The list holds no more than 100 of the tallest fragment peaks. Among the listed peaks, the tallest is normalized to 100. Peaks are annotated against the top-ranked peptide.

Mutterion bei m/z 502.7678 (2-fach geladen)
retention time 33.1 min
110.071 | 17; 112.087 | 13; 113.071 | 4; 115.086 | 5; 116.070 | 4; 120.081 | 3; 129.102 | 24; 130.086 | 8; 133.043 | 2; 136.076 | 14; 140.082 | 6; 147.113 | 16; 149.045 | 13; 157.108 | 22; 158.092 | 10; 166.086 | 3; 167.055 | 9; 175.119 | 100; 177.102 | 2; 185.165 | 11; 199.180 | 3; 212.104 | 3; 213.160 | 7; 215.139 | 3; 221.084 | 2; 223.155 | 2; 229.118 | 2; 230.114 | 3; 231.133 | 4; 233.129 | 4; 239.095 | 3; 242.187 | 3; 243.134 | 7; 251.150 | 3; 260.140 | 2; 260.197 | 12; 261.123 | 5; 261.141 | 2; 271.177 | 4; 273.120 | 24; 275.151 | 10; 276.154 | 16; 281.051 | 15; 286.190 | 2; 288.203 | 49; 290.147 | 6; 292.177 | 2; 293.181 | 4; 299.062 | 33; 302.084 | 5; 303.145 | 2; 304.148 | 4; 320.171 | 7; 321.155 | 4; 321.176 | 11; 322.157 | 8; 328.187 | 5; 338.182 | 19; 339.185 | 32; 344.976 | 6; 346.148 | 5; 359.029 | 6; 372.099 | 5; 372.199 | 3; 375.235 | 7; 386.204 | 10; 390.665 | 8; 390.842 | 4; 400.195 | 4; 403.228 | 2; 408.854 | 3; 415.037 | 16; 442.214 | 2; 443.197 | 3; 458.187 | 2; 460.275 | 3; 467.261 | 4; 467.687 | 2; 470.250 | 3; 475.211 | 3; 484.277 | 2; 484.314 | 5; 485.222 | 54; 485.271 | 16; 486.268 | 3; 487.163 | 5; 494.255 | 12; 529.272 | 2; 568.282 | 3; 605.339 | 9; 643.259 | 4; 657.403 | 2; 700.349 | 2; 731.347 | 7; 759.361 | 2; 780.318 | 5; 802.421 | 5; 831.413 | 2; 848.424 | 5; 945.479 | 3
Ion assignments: 175.119 [y1]; 605.339 [y5]; 848.424 [y7]; 400.195 [b3]; 568.282 [b5]; 731.347 [b6]; 157.108 [y1-H2O]; 158.092 [y1-NH3]; 372.199 [a3]; 494.255 [p-NH3 2+]; 112.087 [imm. R-NH3]; 136.076 [imm. Y]
Best match: RNEPAYVR
Posterior probability: 0.95
Mods: none; Calculated monoisotopic mass: 1003.5199 Da; Bond coverage: 5 of 7; Neutral mass: 1003.521 Da; Residues whose order the peaks leave open: N2-E3, P4-A5

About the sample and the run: Enzymatic digestion was performed using trypsin. Instrument: Orbitrap Exploris 480 (fragmentation by HCD).